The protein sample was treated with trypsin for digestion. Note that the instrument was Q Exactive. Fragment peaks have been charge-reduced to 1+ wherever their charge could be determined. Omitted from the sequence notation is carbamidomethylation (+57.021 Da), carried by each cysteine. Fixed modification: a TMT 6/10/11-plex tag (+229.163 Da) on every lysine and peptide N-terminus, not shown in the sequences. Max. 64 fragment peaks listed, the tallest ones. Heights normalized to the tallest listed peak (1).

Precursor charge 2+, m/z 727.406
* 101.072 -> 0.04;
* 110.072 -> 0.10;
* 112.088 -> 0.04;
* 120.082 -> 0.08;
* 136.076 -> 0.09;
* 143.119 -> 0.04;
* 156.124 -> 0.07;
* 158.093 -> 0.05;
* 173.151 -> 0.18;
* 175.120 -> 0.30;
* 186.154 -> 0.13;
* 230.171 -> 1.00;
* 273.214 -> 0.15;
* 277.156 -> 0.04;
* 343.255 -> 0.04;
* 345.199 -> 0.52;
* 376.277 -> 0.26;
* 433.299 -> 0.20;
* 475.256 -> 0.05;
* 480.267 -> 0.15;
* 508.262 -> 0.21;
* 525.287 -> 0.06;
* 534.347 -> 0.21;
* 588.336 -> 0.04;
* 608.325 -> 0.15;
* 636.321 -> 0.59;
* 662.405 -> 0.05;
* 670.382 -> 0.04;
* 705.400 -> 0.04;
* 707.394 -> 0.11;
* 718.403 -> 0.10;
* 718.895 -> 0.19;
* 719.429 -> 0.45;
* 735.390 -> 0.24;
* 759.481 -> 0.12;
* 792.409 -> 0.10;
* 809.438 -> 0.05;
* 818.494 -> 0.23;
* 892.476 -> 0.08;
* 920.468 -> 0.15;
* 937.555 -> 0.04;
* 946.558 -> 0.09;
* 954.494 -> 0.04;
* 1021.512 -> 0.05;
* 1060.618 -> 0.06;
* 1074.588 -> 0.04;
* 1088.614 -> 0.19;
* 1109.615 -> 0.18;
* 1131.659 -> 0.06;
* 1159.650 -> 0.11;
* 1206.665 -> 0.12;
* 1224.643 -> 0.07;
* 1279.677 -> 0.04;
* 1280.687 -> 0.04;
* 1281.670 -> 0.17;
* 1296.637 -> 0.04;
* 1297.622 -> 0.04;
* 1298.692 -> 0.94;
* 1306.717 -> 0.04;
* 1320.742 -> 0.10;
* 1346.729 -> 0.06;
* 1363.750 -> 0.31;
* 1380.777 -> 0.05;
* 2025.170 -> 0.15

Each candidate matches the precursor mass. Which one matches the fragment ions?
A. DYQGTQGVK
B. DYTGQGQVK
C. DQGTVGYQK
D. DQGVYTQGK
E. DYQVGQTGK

E, sequence DYQVGQTGK.

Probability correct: 99%
Ion assignments:
m/z 376.28: y1
m/z 433.30: y2
m/z 534.35: y3
m/z 662.41: y4
m/z 719.43: y5
m/z 818.49: y6
m/z 946.56: y7
m/z 1109.62: y8
m/z 345.20: b1
m/z 508.26: b2
m/z 636.32: b3
m/z 735.39: b4
m/z 792.41: b5
m/z 920.47: b6
m/z 1021.51: b7
m/z 480.27: a2
m/z 608.33: a3
m/z 707.39: a4
m/z 892.48: a6
m/z 718.40: p-H2O(2+)
m/z 718.90: p-NH3(2+)
m/z 101.07: imm(Q)
m/z 136.08: imm(Y)
m/z 230.17: whole tag